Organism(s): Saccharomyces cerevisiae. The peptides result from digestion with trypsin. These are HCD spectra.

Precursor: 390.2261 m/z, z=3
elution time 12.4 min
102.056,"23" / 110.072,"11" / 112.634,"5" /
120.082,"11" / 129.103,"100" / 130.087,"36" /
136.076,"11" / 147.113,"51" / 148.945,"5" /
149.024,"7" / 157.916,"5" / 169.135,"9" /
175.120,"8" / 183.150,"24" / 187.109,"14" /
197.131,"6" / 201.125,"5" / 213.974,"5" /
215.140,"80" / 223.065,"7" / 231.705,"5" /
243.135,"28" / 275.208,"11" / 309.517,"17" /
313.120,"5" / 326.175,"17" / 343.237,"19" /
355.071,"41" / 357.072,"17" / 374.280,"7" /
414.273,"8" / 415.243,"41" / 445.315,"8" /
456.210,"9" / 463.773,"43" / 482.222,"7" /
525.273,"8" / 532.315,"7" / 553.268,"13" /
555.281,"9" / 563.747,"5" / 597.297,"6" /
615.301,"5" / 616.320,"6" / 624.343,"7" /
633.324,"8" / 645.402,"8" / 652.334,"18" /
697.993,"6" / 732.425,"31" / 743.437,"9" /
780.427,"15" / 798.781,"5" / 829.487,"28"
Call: LEPPSAEAVKK - 99%
Elemental formula: C52H89N13O17
Precursor error: +5.6 ppm
Explained intensity: 60%
Bond coverage: 8 of 10
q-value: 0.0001
Protein match: Glutamyl-tRNA(Gln) amidotransferase subunit F, mitochondrial (GTF1, P53260)
Taxon: Saccharomyces cerevisiae
Measured neutral mass: 1167.656 Da
Residues whose order the peaks leave open: L1-E2, A6-E7
Interpreted peaks: {"imm(E)": 102.056, "y1-H2O": 129.103, "y1-NH3": 130.087, "y1": 147.113, "a2": 215.140, "b2": 243.135, "y2": 275.208, "y9^3": 309.517, "y3": 374.280, "y8^2": 415.243, "y4": 445.315, "int PSAEA": 456.210, "y9^2": 463.773, "int PPSAEA": 553.268, "int PSAEAV": 555.281, "y6": 645.402, "y7": 732.425, "y8": 829.487}